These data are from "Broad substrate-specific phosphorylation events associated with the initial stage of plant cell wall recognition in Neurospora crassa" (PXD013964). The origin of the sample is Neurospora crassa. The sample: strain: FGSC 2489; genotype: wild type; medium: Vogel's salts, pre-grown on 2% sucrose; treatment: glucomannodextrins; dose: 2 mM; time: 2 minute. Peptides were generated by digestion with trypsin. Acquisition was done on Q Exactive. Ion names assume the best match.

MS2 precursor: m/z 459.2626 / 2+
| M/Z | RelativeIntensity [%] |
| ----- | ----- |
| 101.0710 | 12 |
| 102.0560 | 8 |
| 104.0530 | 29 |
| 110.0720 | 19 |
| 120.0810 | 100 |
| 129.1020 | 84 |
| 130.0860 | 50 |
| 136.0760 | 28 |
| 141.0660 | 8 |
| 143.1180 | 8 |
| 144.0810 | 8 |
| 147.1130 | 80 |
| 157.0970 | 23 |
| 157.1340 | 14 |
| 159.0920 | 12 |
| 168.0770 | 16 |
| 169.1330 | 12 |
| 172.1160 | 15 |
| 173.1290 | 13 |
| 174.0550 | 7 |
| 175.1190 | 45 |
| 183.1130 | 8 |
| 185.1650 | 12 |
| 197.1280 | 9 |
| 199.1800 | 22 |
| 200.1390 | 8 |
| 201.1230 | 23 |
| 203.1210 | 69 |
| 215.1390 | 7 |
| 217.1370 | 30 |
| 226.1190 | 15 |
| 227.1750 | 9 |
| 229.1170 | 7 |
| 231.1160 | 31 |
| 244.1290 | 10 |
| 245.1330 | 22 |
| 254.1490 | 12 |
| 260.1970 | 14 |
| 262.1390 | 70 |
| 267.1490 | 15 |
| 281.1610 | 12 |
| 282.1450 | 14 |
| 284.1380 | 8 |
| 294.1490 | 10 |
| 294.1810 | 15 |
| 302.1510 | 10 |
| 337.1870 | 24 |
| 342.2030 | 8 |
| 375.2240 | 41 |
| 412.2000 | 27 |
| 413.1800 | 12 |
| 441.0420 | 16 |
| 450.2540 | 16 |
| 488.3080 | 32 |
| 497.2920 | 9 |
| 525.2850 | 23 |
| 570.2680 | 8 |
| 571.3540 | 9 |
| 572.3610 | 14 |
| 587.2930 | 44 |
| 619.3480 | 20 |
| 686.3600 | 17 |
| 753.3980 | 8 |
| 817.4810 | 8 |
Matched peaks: y1 = 147.1130; y2 = 262.1390; y3 = 375.2240; y4 = 488.3080; y5 = 619.3480; y1-H2O = 129.1020; y1-NH3 = 130.0860; y2-H2O = 244.1290; b2-H2O = 168.0770; b3-H2O = 281.1610; b3-NH3 = 282.1450; b4-H2O = 412.2000; b5-H2O = 525.2850; b7-H2O = 753.3980; a1 = 101.0710; parent-H2O(2+) = 450.2540; internal-GLM = 302.1510; internal-LLD = 342.2030; imm(M) = 104.0530
Best hit: QGLMLLDK
Reliability: 0.99
Calculated mass: 916.5052 Da; Precursor error: +5.9 ppm; Share of listed intensity explained: 40%; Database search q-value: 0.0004; Protein: type I protein arginine methyltransferase (prm-3, Q1K5I1); Protein's organism: Neurospora crassa; Neutral mass: 916.511 Da; Order not fixed by the main ion series: Q1-L3